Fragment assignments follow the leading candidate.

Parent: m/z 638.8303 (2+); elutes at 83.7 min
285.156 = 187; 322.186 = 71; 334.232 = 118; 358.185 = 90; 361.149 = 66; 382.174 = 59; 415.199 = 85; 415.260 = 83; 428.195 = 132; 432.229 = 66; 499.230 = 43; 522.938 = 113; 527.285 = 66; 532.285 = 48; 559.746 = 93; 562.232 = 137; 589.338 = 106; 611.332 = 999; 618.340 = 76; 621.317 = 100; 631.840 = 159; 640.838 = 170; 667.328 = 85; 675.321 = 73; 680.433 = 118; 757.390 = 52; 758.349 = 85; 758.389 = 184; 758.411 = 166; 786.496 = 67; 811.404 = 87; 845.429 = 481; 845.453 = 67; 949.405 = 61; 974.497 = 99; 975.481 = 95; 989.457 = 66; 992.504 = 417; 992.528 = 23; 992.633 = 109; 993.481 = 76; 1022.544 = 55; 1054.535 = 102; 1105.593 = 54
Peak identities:
| m/z | ion |
|---|---|
| 322.186 | y2 |
| 611.332 | y5 |
| 758.389 | y6 |
| 845.429 | y7 |
| 992.504 | y8 |
| 1105.593 | y9 |
| 285.156 | b3 |
| 432.229 | b4 |
| 974.497 | y8-H2O |
| 975.481 | y8-NH3 |
| 415.199 | b4-NH3 |
| 382.174 | internal FSF |
ID: NGIFSFFAAFR (prob. 99%)
Mods: none
Chemical formula: C63H85N15O14
Theoretical neutral mass: 1275.6400 Da
Species: Flavobacterium johnsoniae

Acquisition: Material from Flavobacterium johnsoniae was analysed. Conditions of this sample: medium: CYE medium. Cleavage enzyme: trypsin. Instrument: timsTOF Pro.